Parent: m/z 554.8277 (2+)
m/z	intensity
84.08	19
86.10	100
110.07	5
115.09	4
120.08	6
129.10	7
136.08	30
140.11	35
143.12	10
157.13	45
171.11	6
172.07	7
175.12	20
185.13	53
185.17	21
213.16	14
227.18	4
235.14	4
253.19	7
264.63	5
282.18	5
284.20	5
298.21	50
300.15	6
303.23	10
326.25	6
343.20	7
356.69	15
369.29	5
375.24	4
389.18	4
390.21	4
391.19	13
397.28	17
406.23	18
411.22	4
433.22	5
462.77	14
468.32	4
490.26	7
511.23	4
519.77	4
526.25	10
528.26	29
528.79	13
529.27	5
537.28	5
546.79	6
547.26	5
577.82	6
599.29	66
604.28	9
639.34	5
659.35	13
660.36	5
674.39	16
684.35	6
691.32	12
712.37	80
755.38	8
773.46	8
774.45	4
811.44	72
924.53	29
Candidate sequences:
* ALIVLAHSER (prob. 99%)
Chemical formula: C49H85N15O14; Monoisotopic mass: 1107.6400 Da; Precursor mass error: +0.7 ppm; Bonds covered: 6 of 9; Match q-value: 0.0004; Organism: Homo sapiens; Observed mass: 1107.641 Da; Residues the ladder does not order: A1-L2, A6-H7, S8-E9
Ions assigned: 86.10 [immonium L/I]; 712.37 [y6]; 811.44 [y7]; 599.29 [y5]; 185.13 [b2]; 298.21 [b3]; 157.13 [a2]; 924.53 [y8]; 185.17 [int. IV-CO]; 175.12 [y1]; 406.23 [y7^2]; 397.28 [b4]; 356.69 [y6^2]; 213.16 [int. IV]; 462.77 [y8^2]; 391.19 [y3]; 300.15 [y5^2]; 326.25 [int. LIV]; 110.07 [immonium H]; 369.29 [a4]; 284.20 [int. VLA]; 227.18 [int. LI]; 511.23 [y4-NH3]

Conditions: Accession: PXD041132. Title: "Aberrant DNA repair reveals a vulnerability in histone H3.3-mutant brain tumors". Source species: Homo sapiens. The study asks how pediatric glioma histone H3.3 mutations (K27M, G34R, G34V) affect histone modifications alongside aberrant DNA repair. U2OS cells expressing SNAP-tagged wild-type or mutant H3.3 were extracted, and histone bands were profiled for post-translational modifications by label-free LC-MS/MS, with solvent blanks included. Recorded for this sample: strain: U2OS; material: cells (histone gel bands from total extract). The digesting enzyme was trypsin. Run on Q Exactive HF, fragmented with HCD.